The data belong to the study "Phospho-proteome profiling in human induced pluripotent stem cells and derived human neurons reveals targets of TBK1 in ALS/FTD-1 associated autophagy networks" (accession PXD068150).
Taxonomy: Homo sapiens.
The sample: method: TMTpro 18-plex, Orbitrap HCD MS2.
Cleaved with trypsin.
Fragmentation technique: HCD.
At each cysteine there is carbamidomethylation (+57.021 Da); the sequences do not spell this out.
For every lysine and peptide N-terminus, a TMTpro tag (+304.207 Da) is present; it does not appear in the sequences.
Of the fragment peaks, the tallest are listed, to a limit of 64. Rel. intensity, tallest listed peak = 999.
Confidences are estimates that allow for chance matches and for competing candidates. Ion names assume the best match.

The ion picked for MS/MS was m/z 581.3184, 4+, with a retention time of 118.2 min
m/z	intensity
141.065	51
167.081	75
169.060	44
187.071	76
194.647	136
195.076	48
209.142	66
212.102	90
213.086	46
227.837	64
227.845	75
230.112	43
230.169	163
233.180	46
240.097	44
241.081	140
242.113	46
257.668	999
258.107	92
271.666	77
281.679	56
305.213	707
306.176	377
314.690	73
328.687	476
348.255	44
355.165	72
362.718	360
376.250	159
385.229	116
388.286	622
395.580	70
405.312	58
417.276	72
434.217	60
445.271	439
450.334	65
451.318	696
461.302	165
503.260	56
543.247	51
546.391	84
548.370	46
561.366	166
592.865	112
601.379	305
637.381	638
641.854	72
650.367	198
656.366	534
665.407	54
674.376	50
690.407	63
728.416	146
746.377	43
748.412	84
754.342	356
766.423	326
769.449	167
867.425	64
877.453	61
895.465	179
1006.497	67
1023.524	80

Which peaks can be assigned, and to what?
| m/z | ion |
|---|---|
| 451.318 | y1 |
| 637.381 | y3 |
| 766.423 | y4 |
| 895.465 | y5 |
| 1023.524 | y6 |
| 728.416 | y7++ |
| 376.250 | b1 |
| 543.247 | b2 |
| 754.342 | b4 |
| 867.425 | b5 |
| 650.367 | b6++ |
| 281.679 | y2-H2O++ |
| 748.412 | y4-H2O |
| 877.453 | y5-H2O |
| 1006.497 | y6-NH3 |
| 503.260 | y6-H2O++ |
| 445.271 | b2-H3PO4 |
| 656.366 | b4-H3PO4 |
| 769.449 | b5-H3PO4 |
| 601.379 | b6-H3PO4++ |
| 641.854 | b6-NH3++ |
| 665.407 | b7-H3PO4++ |
| 348.255 | a1 |
| 169.060 | int EG-H2O |
| 187.071 | int EG |
| 212.102 | int PN |
| 230.112 | int QE-CO |
| 240.097 | int QE-H2O |
| 258.107 | int QE |
| 546.391 | int LK |
| 561.366 | int KQ |
| 690.407 | int KQE |
| 305.213 | intact tag |

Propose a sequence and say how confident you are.
1) AS(ph)PNLKQEEGEK (very strong, 99%)

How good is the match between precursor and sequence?
Error in ppm: -0.2 (calculated m/z 581.3185).

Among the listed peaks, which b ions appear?
b1, b2, b4, b5 and b6.

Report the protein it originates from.
Transcriptional-regulating factor 1 (TRERF1, Q96PN7), residues 539 to 550.

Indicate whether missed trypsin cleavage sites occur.
The peptide has 1, after K6.